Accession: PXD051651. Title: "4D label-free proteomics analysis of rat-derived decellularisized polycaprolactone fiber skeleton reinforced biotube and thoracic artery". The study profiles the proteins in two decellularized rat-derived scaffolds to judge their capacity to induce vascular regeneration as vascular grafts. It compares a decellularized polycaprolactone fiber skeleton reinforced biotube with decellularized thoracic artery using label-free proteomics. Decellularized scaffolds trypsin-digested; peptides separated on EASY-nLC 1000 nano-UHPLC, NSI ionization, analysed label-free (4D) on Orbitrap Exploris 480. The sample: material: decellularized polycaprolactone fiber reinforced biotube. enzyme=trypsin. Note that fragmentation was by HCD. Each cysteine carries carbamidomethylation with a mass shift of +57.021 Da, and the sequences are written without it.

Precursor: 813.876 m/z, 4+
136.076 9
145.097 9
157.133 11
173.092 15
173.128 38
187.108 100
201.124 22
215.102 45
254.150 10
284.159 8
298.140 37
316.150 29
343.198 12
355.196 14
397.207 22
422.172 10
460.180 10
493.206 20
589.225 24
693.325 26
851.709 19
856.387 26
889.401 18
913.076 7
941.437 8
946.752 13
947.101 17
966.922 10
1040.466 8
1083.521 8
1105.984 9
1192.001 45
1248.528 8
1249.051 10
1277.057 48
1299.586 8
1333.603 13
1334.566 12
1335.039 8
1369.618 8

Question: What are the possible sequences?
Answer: DVTVTAIGIGDMFHETHESENLYSIACDK
Confidence: high, 99%

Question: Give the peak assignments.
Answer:
- 422.172: y3
- 493.206: y4
- 693.325: y6
- 856.387: y7
- 1083.521: y9
- 1299.586: y11
- 966.922: y16++
- 1040.466: y17++
- 1105.984: y18++
- 1192.001: y20++
- 1248.528: y21++
- 1277.057: y22++
- 851.709: y22+++
- 1333.603: y23++
- 889.401: y23+++
- 913.076: y24+++
- 946.752: y25+++
- 215.102: b2
- 316.150: b3
- 298.140: b3-H2O
- 397.207: b4-H2O
- 187.108: a2
- 145.097: int(TA-CO)
- 173.092: int(TA)
- 173.128: int(VT-CO)
- 201.124: int(VT)
- 343.198: int(TAIG)
- 136.076: immonium Y